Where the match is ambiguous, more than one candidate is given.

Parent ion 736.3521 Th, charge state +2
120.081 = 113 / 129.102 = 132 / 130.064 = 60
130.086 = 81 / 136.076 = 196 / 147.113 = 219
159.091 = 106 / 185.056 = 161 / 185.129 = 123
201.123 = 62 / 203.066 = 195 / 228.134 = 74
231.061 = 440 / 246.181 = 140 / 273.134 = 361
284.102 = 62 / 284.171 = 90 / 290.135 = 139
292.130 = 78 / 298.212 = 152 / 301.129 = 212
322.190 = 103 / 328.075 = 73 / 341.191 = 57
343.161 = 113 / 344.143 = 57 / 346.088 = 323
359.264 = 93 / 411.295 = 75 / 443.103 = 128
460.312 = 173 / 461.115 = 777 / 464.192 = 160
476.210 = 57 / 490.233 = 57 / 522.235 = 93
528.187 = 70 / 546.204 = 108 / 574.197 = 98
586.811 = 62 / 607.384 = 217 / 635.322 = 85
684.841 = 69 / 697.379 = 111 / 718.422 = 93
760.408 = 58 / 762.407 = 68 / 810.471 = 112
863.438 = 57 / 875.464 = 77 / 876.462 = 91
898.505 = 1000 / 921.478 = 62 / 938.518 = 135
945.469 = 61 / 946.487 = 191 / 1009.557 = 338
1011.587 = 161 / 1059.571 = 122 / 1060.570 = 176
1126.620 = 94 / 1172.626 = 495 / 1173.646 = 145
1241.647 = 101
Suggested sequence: DDDDIYQFTIVK
Probability: 99%
Formula: C66H98N14O24
Monoisotopic mass: 1470.6878 Da
Precursor error: +1.2 ppm
Share of listed intensity explained: 51%
Bonds covered: 9 of 11
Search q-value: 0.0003
Taxon: Cellulophaga lytica
Assignments: 147.113 -> y1+, 246.181 -> y2+, 359.264 -> y3+, 460.312 -> y4+, 607.384 -> y5+, 898.505 -> y7+, 1011.587 -> y8+, 1126.620 -> y9+, 1241.647 -> y10+, 231.061 -> b2+, 346.088 -> b3+, 461.115 -> b4+, 574.197 -> b5+, 129.102 -> y1-H2O+, 130.086 -> y1-NH3+, 718.422 -> y6-NH3+, 328.075 -> b3-H2O+, 443.103 -> b4-H2O+, 203.066 -> a2+, 546.204 -> a5+, 292.130 -> int(YQ), 344.143 -> int(DDI), 120.081 -> imm F, 136.076 -> imm Y

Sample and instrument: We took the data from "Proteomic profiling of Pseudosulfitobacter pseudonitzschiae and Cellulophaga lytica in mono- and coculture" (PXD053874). The study covers Cellulophaga lytica and Pseudosulfitobacter pseudonitzschiae. The sample: material: cells from agar colonies; medium: RMAR agar (1.2% agar). For digestion, trypsin was used. Which instrument and fragmentation? Orbitrap Exploris 480 and HCD.